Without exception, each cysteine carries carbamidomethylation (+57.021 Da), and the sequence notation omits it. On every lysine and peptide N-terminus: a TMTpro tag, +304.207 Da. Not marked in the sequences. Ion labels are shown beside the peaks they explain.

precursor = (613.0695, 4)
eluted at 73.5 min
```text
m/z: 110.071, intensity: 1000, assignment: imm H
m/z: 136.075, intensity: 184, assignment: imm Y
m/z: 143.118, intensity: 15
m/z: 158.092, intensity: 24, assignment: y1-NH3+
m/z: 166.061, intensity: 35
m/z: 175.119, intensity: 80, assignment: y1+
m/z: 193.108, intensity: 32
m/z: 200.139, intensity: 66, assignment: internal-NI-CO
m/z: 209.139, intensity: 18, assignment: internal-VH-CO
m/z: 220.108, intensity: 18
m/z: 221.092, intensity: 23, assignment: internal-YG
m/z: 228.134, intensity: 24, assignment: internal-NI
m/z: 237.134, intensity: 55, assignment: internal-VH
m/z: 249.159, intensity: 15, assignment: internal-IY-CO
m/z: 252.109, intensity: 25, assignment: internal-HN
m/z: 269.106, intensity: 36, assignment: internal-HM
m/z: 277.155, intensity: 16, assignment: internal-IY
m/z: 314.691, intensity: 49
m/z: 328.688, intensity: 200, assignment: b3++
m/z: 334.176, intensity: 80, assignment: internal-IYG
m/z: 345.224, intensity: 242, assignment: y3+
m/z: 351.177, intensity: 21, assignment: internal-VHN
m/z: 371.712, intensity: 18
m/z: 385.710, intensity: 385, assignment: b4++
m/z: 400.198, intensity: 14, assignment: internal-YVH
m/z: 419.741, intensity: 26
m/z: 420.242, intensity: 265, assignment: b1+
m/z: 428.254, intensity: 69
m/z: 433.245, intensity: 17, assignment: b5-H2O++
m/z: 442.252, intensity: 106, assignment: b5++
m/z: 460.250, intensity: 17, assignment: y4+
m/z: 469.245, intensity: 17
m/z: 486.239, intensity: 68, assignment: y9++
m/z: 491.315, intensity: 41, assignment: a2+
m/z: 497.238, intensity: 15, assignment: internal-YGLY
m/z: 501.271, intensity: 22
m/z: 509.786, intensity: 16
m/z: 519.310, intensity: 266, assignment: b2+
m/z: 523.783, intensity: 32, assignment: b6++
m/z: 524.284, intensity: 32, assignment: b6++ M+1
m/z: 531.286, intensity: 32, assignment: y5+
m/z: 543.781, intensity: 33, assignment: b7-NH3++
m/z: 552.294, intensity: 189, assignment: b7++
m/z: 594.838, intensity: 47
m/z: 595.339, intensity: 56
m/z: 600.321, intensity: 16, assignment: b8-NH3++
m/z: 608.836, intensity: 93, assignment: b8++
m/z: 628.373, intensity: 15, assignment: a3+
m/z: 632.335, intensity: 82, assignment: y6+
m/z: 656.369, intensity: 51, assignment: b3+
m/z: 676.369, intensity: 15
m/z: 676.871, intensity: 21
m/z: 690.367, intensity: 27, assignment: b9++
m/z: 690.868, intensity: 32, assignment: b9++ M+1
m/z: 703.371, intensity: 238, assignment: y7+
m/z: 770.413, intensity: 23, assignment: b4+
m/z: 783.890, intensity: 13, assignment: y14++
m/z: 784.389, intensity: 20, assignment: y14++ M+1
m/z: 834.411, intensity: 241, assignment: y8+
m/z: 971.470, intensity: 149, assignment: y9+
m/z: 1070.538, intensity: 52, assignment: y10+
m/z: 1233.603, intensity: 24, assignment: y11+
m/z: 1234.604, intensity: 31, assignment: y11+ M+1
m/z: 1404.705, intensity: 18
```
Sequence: DVHNIYGLYVHMATADGLR - 99%
Elemental formula: C103[13C]7H170N28[15N]2O31S; Theoretical neutral mass: 2448.2545 Da; Precursor error: -2.3 ppm; Explained intensity: 91%; Backbone bonds with an ion: 17 of 18; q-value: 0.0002; Protein match: Neutral alpha-glucosidase AB (GANAB, Q14697); Species: Homo sapiens; Order not fixed by the main ion series: G17-L18

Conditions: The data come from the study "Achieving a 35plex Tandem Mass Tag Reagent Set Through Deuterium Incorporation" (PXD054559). The sample originates from Homo sapiens. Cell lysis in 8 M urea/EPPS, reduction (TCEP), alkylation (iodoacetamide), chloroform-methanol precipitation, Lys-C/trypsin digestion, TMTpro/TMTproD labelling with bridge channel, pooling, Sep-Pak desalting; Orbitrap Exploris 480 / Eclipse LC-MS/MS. Recorded for this sample: material: cells. Protease: trypsin. Fragmented using HCD.